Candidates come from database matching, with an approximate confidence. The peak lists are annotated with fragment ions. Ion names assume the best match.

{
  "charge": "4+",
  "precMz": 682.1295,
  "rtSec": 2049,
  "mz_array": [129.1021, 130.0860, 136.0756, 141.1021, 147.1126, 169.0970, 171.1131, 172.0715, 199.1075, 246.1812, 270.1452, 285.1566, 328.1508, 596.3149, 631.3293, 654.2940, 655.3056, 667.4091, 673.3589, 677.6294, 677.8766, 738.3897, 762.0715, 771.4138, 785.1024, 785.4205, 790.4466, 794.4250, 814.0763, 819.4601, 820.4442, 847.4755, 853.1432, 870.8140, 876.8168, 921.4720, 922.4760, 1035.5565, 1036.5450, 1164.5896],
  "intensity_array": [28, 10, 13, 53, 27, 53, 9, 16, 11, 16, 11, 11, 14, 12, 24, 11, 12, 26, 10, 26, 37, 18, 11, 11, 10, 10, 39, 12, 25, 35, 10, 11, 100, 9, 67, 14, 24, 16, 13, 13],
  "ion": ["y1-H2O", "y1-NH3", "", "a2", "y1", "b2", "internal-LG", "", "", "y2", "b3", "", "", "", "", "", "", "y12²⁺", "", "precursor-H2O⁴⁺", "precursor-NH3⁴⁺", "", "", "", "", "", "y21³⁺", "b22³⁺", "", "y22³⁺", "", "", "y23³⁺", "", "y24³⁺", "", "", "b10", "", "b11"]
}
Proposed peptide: PATSPPRAWAEIDLGAIRHNLNVVK, probability 0.90
Mods: none
Chemical formula: C122H197N37O34
Calculated mass: 2724.4824 Da
Backbone bonds with an ion: 10 of 24
Precursor neutral mass: 2724.489 Da
Order not shown by the fragments: P5-A10, I12-D13, L14-N22

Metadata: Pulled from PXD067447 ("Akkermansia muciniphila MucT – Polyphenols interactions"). Source organism: Akkermansia muciniphila ATCC BAA-835. Recorded for this sample: strain: MucT (ATCC BAA-835); material: cells; medium: basal medium; treatment: vehicle control; time: 12 h. The peptides come from proteins digested with trypsin. MS/MS on Orbitrap Exploris 480, fragmentation by HCD.